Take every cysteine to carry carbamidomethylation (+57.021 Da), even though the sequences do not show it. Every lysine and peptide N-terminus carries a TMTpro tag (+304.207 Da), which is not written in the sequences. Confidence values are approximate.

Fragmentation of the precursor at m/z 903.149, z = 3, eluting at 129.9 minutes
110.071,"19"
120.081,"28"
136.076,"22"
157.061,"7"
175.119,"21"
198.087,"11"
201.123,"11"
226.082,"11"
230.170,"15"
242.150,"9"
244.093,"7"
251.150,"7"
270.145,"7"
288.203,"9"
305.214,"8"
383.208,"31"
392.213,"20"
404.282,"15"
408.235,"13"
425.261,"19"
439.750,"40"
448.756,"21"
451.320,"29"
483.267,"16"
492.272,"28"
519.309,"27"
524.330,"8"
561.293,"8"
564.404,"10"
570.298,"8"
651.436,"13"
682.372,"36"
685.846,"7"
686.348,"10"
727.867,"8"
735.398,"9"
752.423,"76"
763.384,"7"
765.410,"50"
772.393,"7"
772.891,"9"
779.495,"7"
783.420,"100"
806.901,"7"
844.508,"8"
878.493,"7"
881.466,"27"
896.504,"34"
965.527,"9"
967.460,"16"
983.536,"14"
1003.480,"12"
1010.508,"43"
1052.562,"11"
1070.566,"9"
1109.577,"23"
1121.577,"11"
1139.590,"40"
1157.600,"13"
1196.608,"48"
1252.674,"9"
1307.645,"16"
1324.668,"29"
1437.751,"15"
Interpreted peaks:
175.12: y1
288.20: y2
425.26: y3
524.33: y4
752.42: y6
881.47: y7
1010.51: y8
1109.58: y9
1196.61: y10
1324.67: y11
1437.75: y12
404.28: b1
519.31: b2
682.37: b3
783.42: b4
896.50: b5
983.54: b6
1070.57: b7
1157.60: b8
408.24: y3-NH3
735.40: y6-NH3
1307.65: y11-NH3
765.41: b4-H2O
878.49: b5-H2O
965.53: b6-H2O
1052.56: b7-H2O
1139.59: b8-H2O
1252.67: b9-H2O
201.12: LS internal
242.15: LQ internal
251.15: HL internal
110.07: imm(H)
136.08: imm(Y)
305.21: intact tag
Candidates, best first:
- VDYTLSSSLLQSVEEPMVHLR (very high, 99%)
Modifications: only the fixed ones; Elemental formula: C113[13C]7H196N28[15N]2O38S; Explained intensity: 66%; Bonds covered: 19 of 20; Neutral mass: 2706.425 Da; Residues whose order the peaks leave open: P16-M17

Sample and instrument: The sample was prepared from Homo sapiens. Digestion: trypsin. Fragmentation by HCD; spectra measured on Orbitrap Exploris 480.